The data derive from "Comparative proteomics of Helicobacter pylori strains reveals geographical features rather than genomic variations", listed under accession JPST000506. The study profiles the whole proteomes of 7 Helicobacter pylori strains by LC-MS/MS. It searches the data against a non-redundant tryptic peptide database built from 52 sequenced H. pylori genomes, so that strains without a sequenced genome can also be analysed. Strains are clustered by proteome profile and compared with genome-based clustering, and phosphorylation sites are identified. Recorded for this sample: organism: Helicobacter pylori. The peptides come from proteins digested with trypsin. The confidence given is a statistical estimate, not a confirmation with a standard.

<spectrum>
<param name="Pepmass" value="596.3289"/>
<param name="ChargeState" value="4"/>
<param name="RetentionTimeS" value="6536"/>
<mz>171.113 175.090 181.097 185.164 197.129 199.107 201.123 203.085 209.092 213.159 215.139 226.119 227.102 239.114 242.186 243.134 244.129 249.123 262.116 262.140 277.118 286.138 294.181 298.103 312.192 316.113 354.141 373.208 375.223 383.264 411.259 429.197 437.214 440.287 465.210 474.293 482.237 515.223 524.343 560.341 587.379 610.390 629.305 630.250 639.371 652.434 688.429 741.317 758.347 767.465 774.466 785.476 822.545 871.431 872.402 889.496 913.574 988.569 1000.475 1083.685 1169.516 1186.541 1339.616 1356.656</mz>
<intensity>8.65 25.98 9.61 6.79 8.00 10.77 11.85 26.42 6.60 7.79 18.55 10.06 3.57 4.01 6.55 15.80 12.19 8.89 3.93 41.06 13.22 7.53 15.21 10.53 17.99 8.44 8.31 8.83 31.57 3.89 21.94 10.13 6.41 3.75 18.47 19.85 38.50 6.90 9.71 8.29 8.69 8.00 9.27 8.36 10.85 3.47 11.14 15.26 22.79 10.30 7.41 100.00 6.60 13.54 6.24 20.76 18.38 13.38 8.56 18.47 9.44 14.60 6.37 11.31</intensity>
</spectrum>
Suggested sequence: KDTHFEIEADIGLKPTIVLDK - 0.99
PTMs: none; Elemental formula: C108H176N26O34; Calculated mass: 2381.2842 Da; Mass error: +1.0 ppm; Share of listed intensity explained: 80%; Bonds covered: 16 of 20; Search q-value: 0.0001; Measured neutral mass: 2381.286 Da
Ions assigned: y7 785.476, y2 262.140, b4 482.237, y3 375.223, b6 758.347, internal-PTIV 411.259, y4 474.293, internal-TI 215.139, b4-NH3 465.210, y10 1083.685, y8 913.574, internal-PTI 312.192, internal-EI 243.134, b6-NH3 741.317, internal-PTI-H2O 294.181, b10 1186.541, b7 871.431, internal-FE 277.118, b2 244.129, b12 1356.656, y6 688.429, internal-PTIVLD 639.371, internal-PT 199.107, internal-EAD-H2O 298.103, y7-H2O 767.465, internal-IEAD 429.197, b2-H2O 226.119, internal-PTIVL 524.343, internal-PT-H2O 181.097, b10-NH3 1169.516, b5 629.305, internal-FE-CO 249.123, y5 587.379, internal-IG 171.113, b8 1000.475, internal-EAD 316.113, internal-DTH 354.141, internal-TI-H2O 197.129, internal-IV 213.159, internal-DIG 286.138, internal-THFE 515.223, internal-IV-CO 185.164, internal-LK 242.186, b12-NH3 1339.616, internal-TH 239.114, internal-LKPT 440.287, b2-NH3 227.102